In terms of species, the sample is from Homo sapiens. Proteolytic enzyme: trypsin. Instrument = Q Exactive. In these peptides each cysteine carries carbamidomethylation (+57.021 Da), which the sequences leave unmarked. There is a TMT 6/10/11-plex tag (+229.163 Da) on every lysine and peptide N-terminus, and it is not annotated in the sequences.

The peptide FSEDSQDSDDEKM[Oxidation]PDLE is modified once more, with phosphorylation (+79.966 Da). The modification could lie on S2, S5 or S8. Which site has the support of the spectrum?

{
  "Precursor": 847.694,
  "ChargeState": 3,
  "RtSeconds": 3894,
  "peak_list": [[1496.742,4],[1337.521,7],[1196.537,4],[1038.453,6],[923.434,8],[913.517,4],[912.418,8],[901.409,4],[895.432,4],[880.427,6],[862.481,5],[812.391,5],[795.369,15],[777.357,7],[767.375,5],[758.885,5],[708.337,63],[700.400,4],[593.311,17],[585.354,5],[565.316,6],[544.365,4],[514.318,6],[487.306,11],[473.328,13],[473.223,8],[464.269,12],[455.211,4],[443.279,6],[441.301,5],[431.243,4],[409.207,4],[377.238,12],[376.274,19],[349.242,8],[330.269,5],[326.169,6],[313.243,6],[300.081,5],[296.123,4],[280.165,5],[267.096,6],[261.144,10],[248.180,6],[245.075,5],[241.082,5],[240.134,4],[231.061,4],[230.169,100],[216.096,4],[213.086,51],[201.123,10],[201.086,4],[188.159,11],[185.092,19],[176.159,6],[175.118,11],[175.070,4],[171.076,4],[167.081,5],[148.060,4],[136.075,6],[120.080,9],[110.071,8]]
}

Checked against b5 at 795.369, b6 at 923.434 and b7 at 1038.453: S8 fits, no fit for S5. Take b3 at 593.311, b4 at 708.337 and b5 at 795.369: this evidence fits S8 and not S2. The residue carrying it is S8: FSEDSQDS[Phospho]DDEKM[Oxidation]PDLE.

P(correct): 0.99
Labelled peaks: cleaved tag = 230.17; b4 = 708.34; b3 = 593.31; b5 = 795.37; b1 = 377.24; b2 = 464.27; y2 = 261.14; immonium F = 120.08; b12-H3PO4^2 = 912.42; b6 = 923.43; y4 = 473.22; a1 = 349.24; b10-H3PO4 = 1337.52; b5-H2O = 777.36; b7 = 1038.45; internal-PDL = 326.17; a3 = 565.32; a5 = 767.38; y6-CH4SO = 913.52; y1 = 148.06; a6 = 895.43; y4-H2O = 455.21